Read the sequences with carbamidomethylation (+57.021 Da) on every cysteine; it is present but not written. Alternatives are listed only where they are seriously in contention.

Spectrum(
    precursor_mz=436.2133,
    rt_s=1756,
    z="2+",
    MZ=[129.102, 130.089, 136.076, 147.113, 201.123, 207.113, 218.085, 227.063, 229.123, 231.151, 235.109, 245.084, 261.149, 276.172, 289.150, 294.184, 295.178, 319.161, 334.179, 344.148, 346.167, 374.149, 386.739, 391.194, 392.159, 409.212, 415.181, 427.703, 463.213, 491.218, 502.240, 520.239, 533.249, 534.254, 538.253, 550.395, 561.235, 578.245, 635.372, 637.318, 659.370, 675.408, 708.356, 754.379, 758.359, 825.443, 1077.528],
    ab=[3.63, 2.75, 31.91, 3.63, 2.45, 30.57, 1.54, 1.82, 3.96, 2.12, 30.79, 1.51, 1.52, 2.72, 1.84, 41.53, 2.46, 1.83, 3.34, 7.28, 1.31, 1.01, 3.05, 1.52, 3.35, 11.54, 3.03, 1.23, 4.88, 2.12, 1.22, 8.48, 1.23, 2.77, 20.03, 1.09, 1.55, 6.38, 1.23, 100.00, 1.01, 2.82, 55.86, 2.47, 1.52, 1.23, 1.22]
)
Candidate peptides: {"YAVEDFK": 0.99}
Chemical formula: C41H58N8O13; Calculated monoisotopic mass: 870.4123 Da; Precursor error: -0.3 ppm; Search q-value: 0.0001; Protein match: Amino acid transporter heavy chain SLC3A1 (Slc3a1, Q91WV7); Taxon: Mus musculus
Interpreted peaks:
y1-H2O: 129.102
imm(Y): 136.076
y1: 147.113
a2: 207.113
b2: 235.109
y2-H2O: 276.172
y2: 294.184
y5(2+): 319.161
b3: 334.179
y6-NH3(2+): 346.167
y3-H2O: 391.194
y3: 409.212
AVED internal: 415.181
precursor-NH3(2+): 427.703
b4: 463.213
y4-H2O: 520.239
y4: 538.253
b5: 578.245
y5: 637.318
y6: 708.356

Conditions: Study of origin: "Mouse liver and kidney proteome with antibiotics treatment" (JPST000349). The sample under study is from Mus musculus. Conditions of this sample: material: kidney. Digestion was done with trypsin. The data come from TripleTOF 5600.